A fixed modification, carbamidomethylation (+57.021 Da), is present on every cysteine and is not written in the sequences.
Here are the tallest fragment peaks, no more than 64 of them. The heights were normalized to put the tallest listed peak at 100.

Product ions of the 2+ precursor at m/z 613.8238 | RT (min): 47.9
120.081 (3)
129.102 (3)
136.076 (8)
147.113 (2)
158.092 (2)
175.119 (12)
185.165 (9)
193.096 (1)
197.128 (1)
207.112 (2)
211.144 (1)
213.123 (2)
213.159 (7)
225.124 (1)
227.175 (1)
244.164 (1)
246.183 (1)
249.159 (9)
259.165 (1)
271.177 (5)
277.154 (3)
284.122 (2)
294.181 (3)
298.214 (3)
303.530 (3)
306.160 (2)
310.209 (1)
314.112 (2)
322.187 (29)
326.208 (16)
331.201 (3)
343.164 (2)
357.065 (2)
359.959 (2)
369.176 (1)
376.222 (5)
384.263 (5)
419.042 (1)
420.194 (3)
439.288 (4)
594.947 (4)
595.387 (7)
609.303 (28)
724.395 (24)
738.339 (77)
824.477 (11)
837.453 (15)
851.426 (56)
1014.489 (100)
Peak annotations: 175.119: y1; 322.187: y2; 609.303: y5; 738.339: y6; 851.426: y7; 1014.489: y8; 213.159: b2; 376.222: b3; 158.092: y1-NH3; 185.165: a2; 249.159: internal LY-CO; 277.154: internal LY; 120.081: F immonium; 136.076: Y immonium
ID: VLYIEATDFR
Probability correct: 0.99
Mods: none | Calculated monoisotopic mass: 1225.6343 Da | Mass error: -1.0 ppm | Matched intensity: 71% | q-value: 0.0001 | Measured neutral mass: 1225.633 Da | Order not fixed by the main ion series: V1-L2, A6-D8

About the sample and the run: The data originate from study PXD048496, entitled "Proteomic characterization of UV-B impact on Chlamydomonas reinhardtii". This sample is of Chlamydomonas reinhardtii origin. Sample details: material: cells, membrane-enriched pellet; treatment: control (UV-B blocked); time: 16 h; medium: High Salt Medium. Enzyme used for proteolysis: trypsin. Analysis was carried out on Q Exactive HF.